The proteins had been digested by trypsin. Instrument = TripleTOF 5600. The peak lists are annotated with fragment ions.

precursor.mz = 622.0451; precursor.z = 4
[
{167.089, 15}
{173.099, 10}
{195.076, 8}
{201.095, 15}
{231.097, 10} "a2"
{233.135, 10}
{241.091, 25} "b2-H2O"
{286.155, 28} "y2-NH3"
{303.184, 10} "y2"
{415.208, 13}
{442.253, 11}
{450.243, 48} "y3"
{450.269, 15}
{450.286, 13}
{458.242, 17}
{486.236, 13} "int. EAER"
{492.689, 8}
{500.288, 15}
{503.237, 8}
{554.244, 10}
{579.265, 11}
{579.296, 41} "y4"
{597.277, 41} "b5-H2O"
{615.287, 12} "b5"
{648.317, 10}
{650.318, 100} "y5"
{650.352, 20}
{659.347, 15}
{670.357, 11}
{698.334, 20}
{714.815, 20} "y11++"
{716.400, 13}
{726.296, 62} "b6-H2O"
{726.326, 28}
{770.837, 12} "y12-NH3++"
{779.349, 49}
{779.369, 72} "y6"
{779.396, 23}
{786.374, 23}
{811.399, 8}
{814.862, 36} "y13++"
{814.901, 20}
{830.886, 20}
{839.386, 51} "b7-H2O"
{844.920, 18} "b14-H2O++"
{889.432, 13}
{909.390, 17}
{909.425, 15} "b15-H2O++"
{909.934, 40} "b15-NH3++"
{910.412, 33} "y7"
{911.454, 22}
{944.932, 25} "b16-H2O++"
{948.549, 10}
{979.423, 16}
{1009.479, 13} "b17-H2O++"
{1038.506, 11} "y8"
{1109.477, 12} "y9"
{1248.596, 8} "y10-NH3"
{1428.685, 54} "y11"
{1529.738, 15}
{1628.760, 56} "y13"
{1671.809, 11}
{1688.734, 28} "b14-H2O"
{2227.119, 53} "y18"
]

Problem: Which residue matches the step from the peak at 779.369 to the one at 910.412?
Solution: The separation is 131.043, consistent with methionine (M) at residue mass 131.040.

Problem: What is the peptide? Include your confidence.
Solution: EEAEREIAEYRAQMEAEFQR, probability 0.99

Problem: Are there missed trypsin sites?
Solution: The number of missed sites is 2: after R5 and R11.

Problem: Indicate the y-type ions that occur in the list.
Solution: y2, y3, y4, y5, y6, y7, y8, y9, y11, y13 and y18.